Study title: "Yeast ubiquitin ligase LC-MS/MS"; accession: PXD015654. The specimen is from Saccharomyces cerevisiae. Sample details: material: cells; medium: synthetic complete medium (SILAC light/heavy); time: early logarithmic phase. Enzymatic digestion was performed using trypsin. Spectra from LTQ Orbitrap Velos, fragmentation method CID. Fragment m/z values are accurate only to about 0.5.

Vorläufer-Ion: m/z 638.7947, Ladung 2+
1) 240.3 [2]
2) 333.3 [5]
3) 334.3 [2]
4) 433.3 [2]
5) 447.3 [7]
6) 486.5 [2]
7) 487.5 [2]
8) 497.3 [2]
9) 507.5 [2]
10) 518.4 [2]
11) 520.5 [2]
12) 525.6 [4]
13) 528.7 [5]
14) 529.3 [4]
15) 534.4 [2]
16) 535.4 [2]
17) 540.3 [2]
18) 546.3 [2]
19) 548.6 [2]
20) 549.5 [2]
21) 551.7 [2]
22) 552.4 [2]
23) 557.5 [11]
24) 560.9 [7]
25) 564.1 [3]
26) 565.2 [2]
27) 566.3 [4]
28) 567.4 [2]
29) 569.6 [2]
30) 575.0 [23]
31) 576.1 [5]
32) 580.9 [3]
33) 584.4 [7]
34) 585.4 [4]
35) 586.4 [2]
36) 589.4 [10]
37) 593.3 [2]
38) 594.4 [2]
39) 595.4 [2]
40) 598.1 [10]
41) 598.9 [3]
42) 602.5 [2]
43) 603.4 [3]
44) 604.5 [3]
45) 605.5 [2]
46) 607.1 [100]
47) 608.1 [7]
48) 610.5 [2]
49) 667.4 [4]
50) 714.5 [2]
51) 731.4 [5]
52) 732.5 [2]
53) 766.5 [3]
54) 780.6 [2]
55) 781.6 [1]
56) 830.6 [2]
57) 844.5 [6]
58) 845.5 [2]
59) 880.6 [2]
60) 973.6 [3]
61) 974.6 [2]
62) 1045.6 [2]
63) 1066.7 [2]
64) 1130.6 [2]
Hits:
1. VGM[Oxidation]ELM[Oxidation]HNWK, probability 0.99
Modified residues: oxidation on M3 and oxidation on M6
Calculated monoisotopic mass: 1275.5740 Da
Error: +0.7 ppm
Intensity explained: 22%
Backbone bonds with an ion: 9 of 9
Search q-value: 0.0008
Measured neutral mass: 1275.575 Da
Peaks accounted for:
- y_2, 333.3
- y_3, 447.3
- b_5-NH3, 529.3
- b_5, 546.3
- y_8²⁺, 560.9
- y_4-H2O, 566.3
- y_4, 584.4
- y_4+i, 585.4
- y_9²⁺, 589.4
- y_5, 731.4
- y_5+i, 732.5
- y_6, 844.5
- y_6+i, 845.5
- y_7, 973.6
- y_7+i, 974.6
- b_9, 1130.6